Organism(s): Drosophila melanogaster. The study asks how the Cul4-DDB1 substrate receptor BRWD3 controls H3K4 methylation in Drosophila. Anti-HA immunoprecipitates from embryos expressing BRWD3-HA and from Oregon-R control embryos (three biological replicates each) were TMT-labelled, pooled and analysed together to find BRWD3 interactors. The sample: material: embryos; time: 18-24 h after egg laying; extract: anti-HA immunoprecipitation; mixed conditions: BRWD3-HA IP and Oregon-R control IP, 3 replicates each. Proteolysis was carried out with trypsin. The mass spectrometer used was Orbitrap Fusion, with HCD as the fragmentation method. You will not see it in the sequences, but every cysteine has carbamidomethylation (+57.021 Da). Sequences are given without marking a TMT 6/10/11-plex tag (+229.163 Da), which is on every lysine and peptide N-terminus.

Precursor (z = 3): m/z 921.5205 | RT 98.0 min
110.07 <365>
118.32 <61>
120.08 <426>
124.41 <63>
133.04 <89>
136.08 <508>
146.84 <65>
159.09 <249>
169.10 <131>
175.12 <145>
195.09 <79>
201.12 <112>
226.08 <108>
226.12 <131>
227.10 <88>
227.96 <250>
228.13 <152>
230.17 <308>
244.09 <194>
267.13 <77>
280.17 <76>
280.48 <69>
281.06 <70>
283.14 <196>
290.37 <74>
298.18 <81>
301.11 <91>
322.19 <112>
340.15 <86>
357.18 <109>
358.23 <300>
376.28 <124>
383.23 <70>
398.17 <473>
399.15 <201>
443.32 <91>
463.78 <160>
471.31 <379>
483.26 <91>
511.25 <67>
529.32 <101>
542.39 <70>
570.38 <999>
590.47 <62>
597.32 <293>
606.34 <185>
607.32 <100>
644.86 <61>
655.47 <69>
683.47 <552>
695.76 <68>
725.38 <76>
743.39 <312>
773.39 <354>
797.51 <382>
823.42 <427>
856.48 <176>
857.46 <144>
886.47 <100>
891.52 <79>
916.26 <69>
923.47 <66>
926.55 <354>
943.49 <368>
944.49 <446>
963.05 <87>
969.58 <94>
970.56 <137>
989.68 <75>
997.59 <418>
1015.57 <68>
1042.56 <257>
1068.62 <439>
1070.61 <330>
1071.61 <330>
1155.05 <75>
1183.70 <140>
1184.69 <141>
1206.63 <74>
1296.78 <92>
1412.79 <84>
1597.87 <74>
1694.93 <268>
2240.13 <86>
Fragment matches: b3 (570.38) | b4 (683.47) | b8 (1068.62) | imm F (120.08) | b7 (997.59) | b5 (797.51) | b2 (471.31) | imm H (110.07) | b6 (926.55) | y9 (1070.61) | y6 (743.39) | cleaved tag (230.17) | b1 (358.23) | y15 (1694.93) | internal-PGQ(+0.98)D (399.15) | internal-NE (244.09) | y5 (606.34) | y7 (856.48) | internal-IN (228.13) | y1 (175.12) | y10 (1183.70) | internal-AP (169.10) | internal-APG (226.12) | y2 (322.19) | internal-INE (357.18) | internal-NE-H2O (226.08) | y11 (1296.78) | a2 (443.32) | internal-HG (195.09) | y14 (1597.87) | a3 (542.39) | a4 (655.47)
Possible sequences:
1. QIVINEAAPGQ(+0.98)DLLTLLHGVQFR	probable
Molecular formula: C122[13C]4H205N32[15N]O36
Monoisotopic mass: 2761.5330 Da
Error: +2.4 ppm
Intensity explained: 52%
Bond coverage: 17 of 22
From protein: Terribly reduced optic lobes, isoform BD (trol, A0ACD4DAU3)
Protein positions: 1713-1735
Stretches of unproven order: G10-D12, T15-L16, G19-Q21